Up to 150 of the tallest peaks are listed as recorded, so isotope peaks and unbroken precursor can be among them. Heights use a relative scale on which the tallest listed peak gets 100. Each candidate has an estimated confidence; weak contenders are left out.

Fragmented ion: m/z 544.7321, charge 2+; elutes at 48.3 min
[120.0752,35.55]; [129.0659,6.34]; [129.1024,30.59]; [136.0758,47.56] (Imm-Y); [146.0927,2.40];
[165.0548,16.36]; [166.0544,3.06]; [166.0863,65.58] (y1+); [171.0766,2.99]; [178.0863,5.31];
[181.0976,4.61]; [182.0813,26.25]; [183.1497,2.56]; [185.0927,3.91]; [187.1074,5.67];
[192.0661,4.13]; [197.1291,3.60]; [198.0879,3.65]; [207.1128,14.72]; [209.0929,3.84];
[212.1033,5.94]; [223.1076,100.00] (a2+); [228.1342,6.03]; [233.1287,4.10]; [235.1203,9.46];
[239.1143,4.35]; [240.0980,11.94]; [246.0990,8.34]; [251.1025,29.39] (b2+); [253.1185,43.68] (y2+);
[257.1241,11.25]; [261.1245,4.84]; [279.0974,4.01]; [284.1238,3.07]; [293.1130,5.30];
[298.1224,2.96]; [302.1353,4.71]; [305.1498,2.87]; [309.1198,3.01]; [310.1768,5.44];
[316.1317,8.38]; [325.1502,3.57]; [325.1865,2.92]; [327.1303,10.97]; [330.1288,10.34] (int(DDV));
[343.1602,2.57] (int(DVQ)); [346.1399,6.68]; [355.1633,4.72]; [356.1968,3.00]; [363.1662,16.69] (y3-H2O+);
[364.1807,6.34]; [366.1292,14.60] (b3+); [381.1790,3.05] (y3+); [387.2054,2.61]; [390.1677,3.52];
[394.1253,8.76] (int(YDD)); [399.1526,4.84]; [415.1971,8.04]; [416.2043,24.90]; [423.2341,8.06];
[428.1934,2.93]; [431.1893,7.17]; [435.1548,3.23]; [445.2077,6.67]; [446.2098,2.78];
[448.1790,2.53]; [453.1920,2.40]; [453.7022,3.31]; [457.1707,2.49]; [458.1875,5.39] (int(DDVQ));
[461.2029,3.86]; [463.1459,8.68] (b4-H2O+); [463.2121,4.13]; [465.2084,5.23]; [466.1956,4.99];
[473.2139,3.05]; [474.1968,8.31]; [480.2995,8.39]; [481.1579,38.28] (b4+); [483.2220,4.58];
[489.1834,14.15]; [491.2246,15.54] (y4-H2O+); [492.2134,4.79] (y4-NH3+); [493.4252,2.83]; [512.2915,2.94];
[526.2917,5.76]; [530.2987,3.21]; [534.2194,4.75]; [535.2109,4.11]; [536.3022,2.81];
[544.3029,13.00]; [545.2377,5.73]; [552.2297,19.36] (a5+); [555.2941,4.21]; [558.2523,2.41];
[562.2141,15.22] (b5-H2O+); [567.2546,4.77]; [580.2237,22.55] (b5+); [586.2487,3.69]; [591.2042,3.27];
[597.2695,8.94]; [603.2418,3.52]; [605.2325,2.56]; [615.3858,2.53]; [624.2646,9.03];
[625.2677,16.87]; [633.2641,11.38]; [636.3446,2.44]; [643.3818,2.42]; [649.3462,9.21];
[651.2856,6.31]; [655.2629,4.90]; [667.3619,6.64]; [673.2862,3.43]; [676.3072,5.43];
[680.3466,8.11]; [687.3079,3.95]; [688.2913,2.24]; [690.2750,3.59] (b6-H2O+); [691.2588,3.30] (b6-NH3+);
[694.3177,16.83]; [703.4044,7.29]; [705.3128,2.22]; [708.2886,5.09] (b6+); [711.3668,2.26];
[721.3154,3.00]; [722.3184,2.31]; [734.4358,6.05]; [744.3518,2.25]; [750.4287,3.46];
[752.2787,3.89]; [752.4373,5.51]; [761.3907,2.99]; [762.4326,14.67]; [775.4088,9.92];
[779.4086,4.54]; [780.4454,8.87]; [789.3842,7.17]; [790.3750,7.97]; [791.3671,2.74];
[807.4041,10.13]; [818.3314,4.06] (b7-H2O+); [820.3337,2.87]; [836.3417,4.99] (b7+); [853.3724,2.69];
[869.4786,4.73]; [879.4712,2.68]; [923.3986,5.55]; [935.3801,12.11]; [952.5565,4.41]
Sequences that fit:
- SYDDVQQSF (99%)
Modified residues: none | Calculated monoisotopic mass: 1087.4458 Da | Mass error: +3.5 ppm | Intensity explained: 38% | Bonds covered: 7 of 8 | Protein: Mannosyl-oligosaccharide 1,2-alpha-mannosidase IA (MAN1A1, P33908) | Protein positions: 597-605

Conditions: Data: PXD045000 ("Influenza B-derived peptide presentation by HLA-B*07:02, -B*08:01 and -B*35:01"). Sample: Homo sapiens. Recorded for this sample: strain: C1R.B*35:01; material: B-lymphoblastoid cells; genotype: transfected with HLA-B*35:01; treatment: uninfected; extract: HLA class I peptides immunopurified with W6/32 antibody; fraction: pool 4. These are peptides measured without any protease digest. The instrument used was Q Exactive.